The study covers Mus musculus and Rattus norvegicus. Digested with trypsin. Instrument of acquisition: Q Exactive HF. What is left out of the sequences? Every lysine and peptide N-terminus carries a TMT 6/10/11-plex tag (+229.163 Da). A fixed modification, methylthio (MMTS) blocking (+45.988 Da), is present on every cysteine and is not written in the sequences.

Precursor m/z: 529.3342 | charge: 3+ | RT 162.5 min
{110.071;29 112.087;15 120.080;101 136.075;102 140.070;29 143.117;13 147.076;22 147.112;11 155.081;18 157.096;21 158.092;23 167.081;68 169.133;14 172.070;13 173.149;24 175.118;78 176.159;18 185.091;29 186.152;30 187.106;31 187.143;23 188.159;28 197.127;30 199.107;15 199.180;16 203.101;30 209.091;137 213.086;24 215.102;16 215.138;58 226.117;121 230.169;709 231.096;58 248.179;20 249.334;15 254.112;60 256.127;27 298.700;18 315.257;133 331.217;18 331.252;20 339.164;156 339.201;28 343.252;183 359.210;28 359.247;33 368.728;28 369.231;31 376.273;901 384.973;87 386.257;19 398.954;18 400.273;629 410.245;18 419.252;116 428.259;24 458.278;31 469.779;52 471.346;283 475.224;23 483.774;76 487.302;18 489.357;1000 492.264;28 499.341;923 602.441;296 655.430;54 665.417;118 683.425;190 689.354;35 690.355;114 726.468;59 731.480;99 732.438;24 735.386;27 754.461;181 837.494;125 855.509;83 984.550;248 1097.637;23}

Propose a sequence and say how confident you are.
IGVPSATEIIK
Confidence in the match: 99%

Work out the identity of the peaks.
489.357 y2, 499.341 b3, 376.273 y1, 230.169 cleaved tag, 400.273 b2, 602.441 y3, 471.346 a3, 984.550 b8, 683.425 b5, 343.252 b1, 754.461 b6, 315.257 a1, 837.494 b7-H2O, 665.417 b5-H2O, 731.480 y4, 855.509 b7, 167.081 int. PS-H2O, 726.468 a6, 231.096 int. TE, 655.430 a5, 359.247 y1-NH3, 203.101 int. TE-CO, 197.127 int. VP, 185.091 int. PS, 256.127 int. PSA, 213.086 int. TE-H2O, 1097.637 b9, 157.096 int. GV, 169.133 int. VP-CO

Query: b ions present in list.
b1, b2, b3, b5, b6, b7, b8 and b9.